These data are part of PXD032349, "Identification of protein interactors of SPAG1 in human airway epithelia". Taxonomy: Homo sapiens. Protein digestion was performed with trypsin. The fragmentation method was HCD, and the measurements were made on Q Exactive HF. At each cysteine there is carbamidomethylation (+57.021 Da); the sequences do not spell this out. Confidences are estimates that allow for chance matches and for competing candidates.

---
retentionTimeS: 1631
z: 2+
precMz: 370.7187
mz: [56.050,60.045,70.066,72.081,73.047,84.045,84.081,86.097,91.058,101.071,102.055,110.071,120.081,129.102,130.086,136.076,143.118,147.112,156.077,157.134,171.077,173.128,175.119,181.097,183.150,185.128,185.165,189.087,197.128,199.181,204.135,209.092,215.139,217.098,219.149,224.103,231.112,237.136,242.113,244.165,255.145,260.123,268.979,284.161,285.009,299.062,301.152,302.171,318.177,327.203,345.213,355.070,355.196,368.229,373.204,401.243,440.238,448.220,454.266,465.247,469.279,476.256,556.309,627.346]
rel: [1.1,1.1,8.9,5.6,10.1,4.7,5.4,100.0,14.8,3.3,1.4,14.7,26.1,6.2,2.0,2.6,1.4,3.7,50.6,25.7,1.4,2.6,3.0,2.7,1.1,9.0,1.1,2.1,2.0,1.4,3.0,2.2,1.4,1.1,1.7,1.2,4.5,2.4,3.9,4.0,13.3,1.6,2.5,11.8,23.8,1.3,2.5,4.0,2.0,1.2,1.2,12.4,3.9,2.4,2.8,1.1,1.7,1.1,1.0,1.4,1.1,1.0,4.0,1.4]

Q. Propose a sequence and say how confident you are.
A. LASTLVH (confidence 0.98)

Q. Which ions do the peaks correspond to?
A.
  60.045 imm. S
  72.081 imm. V
  86.097 imm. L/I
  110.071 imm. H
  156.077 y(1)
  157.134 a(2)
  171.077 int. ST-18
  185.128 b(2)
  189.087 int. ST
  197.128 int. TL-18
  215.139 int. TL
  237.136 y(2)-18
  242.113 int. AST-18
  244.165 a(3)
  255.145 y(2)
  260.123 int. AST
  284.161 int. STL-18
  302.171 int. STL
  345.213 a(4)
  355.196 b(4)-18
  368.229 y(3)
  373.204 b(4)
  469.279 y(4)
  556.309 y(5)
  627.346 y(6)

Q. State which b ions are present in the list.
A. b2 and b4.